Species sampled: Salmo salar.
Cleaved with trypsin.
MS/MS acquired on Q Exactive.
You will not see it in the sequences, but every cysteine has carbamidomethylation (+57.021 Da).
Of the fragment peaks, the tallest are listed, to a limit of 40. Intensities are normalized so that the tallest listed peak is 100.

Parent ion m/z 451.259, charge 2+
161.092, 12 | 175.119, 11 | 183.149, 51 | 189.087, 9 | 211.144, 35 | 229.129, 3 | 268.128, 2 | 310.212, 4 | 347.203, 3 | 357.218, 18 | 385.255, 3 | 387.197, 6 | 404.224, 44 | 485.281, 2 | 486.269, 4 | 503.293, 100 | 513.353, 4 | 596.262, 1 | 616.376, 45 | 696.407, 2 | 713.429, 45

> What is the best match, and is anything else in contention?
STPLVGTAR
P(correct): 0.99

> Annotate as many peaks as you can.
161.092: a2, 175.119: y1, 183.149: internal-PL-CO, 189.087: b2, 211.144: internal-PL, 229.129: y2-NH3, 268.128: b3-H2O, 310.212: internal-PLV, 347.203: y3, 357.218: y7++, 387.197: y4-NH3, 404.224: y4, 485.281: y5-H2O, 486.269: y5-NH3, 503.293: y5, 616.376: y6, 696.407: y7-NH3, 713.429: y7

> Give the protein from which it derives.
Fibronectin (LOC106593628, A0ABM3D587), residues 2092 to 2100; the same sequence is also encoded elsewhere (other genes: 2).

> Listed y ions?
y1, y3, y4, y5, y6 and y7.

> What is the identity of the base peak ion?
What appears at m/z 503.293 is y5, namely the last 5 residues (VGTAR), charge 1+.

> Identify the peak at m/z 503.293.
m/z 503.293 is due to y5, that is, the last 5 residues (VGTAR), charge 1+.